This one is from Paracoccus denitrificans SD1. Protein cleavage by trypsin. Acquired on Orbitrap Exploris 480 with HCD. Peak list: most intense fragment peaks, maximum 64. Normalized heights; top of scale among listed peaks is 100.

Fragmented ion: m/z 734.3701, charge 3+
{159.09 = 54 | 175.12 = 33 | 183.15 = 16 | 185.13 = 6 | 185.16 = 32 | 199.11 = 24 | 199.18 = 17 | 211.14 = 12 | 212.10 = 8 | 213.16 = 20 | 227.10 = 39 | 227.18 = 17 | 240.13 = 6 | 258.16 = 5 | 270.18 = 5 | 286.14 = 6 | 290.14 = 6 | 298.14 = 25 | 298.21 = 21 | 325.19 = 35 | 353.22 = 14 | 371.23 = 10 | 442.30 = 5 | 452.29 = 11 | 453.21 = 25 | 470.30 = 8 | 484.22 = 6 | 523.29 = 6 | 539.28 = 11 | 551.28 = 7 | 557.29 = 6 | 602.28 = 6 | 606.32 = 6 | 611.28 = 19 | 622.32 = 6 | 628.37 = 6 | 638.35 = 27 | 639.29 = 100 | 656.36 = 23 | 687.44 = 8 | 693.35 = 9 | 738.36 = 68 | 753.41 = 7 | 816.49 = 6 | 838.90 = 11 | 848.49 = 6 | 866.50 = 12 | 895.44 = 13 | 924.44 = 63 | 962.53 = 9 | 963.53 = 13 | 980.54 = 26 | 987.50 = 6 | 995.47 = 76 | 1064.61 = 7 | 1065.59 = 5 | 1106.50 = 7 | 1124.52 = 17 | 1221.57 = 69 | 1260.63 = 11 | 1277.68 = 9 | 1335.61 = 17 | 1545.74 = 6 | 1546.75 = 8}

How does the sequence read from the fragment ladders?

The 3+ precursor ion, m/z 734.3701, has neutral mass 2200.088 Da.

y series | from C-terminus | start H2O + H+ (19.018):
y1 175.12: +156.10 = R
y2 290.14: +115.02 = D
y3 453.21: +163.07 = Y
y4 639.29: +186.08 = W
y5 738.36: +99.07 = V
y6 924.44: +186.08 = W
y7 995.47: +71.03 = A
y8 1124.52: +129.05 = E
y9 1221.57: +97.05 = P
y10 1335.61: +114.04 = N
y12 1545.74: +210.13 = maybe L/I + P; order not shown
The last y ion falls 655.36 short of MH+, which corresponds to a gap, not read here

The b-ion series, read from the N-terminus, with a start of 1.007 (one proton):
b2 213.16: +212.15 = maybe L/I + V; order not shown
b3 270.18: +57.02 = G
b4 371.23: +101.05 = T
b5 470.30: +99.07 = V
b? 656.36: +186.06 = maybe W, or A + D, or E + G; order not shown
b? 753.41: +97.05 = P
b? 866.50: +113.09 = L/I
b? 980.54: +114.04 = N
b? 1277.68: +297.14 = a gap, not read here

Partial sequence: [gap 212.15]GTV[gap 186.06]PLNPEAWVWYDR. L stands for leucine or isoleucine, which have the same mass.

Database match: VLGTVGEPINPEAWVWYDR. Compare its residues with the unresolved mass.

VL weighs 212.152, for the gap of 212.15.
GE weighs 186.064, for the gap of 186.06.
Total: 2200.095 Da calculated, 2200.088 Da from the precursor.

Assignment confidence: 0.99
Fragment ions: 159.09 (immonium W), 175.12 (y1), 183.15 (int(PI-CO)), 185.16 (a2), 199.11 (int(EP-CO)), 211.14 (int(PI)), 212.10 (int(NP)), 213.16 (b2), 227.10 (int(EP)), 270.18 (b3), 286.14 (int(VGE)), 290.14 (y2), 298.14 (int(PEA)), 325.19 (int(PIN)), 353.22 (b4-H2O), 371.23 (b4), 442.30 (a5), 452.29 (b5-H2O), 453.21 (y3), 470.30 (b5), 484.22 (int(PEAW)), 551.28 (int(PINPE)), 602.28 (y9-H2O++), 611.28 (y9++), 622.32 (int(PINPEA)), 628.37 (a7), 638.35 (b7-H2O), 639.29 (y4), 656.36 (b7), 738.36 (y5), 753.41 (b8), 848.49 (b9-H2O), 866.50 (b9), 924.44 (y6), 962.53 (b10-H2O), 980.54 (b10), 995.47 (y7), 1106.50 (y8-H2O), 1124.52 (y8), 1221.57 (y9), 1260.63 (b13-NH3), 1277.68 (b13), 1335.61 (y10), 1545.74 (y12), 1546.75 (y12 13C)